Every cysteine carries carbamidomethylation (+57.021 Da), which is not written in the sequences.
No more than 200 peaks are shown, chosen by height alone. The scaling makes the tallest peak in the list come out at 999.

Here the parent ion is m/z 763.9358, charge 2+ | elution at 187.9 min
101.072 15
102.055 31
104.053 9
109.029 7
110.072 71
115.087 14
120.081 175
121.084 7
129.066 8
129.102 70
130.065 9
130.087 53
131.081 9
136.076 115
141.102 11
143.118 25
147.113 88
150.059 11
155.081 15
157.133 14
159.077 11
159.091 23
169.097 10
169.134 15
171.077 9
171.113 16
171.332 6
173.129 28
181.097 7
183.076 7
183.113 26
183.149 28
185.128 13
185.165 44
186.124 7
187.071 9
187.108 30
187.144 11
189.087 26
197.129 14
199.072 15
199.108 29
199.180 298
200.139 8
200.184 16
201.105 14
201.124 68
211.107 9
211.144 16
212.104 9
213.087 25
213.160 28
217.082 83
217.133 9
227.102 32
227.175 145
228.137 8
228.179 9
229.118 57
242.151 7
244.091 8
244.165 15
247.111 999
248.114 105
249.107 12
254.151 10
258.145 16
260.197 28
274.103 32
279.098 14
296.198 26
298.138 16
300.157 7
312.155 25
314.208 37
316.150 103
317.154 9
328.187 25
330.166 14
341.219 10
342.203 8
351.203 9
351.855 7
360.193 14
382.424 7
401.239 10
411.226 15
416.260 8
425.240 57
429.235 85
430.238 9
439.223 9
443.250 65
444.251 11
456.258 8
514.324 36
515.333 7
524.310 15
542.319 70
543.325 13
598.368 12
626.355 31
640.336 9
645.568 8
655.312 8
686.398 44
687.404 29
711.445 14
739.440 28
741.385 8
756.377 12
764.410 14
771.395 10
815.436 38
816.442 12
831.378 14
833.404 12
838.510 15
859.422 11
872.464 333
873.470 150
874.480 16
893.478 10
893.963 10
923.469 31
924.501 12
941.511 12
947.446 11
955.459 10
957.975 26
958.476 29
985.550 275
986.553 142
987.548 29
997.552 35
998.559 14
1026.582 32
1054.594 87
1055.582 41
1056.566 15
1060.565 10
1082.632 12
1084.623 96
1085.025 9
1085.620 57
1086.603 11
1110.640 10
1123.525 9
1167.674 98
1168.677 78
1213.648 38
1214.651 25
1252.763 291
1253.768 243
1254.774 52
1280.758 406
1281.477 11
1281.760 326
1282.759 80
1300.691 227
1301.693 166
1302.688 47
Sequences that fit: {"LISEVIGERLGIPM": "almost certain, 99%"}
Mods: none
Mass error: +2.1 ppm
Explained intensity: 77%
Backbone bonds with an ion: 11 of 13
Annotated peaks: 247.111: y2, 1280.758: b12, 872.464: y8, 1281.760: b12 isotope, 199.180: a2, 1252.763: a12, 985.550: y9, 1253.768: a12 isotope, 1300.691: y12, 1301.693: y12 isotope, 873.470: y8 isotope, 227.175: b2, 986.553: y9 isotope, 248.114: y2 isotope, 316.150: int. SEV, 1167.674: b11, 1084.623: y10, 429.235: int. ISEV, 217.082: int. SE, 1282.759: b12 2nd isotope, 1168.677: b11 isotope, 542.319: b5, 201.124: int. IS, 443.250: b4, 425.240: b4-H2O, 229.118: int. EV, 1085.620: y10 isotope, 1254.774: a12 2nd isotope, 1302.688: y12 2nd isotope, 686.398: y6, 185.165: int. VI-CO, 815.436: y7, 1213.648: y11, 314.208: b3, 514.324: a5, 102.055: imm(E), 687.404: y6 isotope, 987.548: y9 2nd isotope, 183.149: int. IP-CO, 173.129: int. IS-CO, 213.160: int. VI, 189.087: int. SE-CO, 296.198: b3-H2O, 183.113: int. IS-H2O, 312.155: int. ISE-H2O, 143.118: int. IG-CO, 1214.651: y11 isotope, 211.144: int. IP, 200.184: a2 isotope, 298.138: int. SEV-H2O, 171.113: int. IG, 874.480: y8 2nd isotope, 199.072: int. SE-H2O, 524.310: b5-H2O, 330.166: int. ISE, 360.193: y3, 543.325: b5 isotope, 816.442: y7 isotope, 150.059: y1, 159.077: int. GE-CO, 444.251: b4 isotope, 1110.640: b10, 211.107: int. EV-H2O, 187.071: int. GE, 104.053: imm(M), 317.154: int. SEV isotope, 228.179: b2 isotope, 430.238: int. ISEV isotope, 456.258: int. IGER, 342.203: int. EVI, 300.157: int. IGE

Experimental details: Derived from Homo sapiens. The data were collected using HCD fragmentation.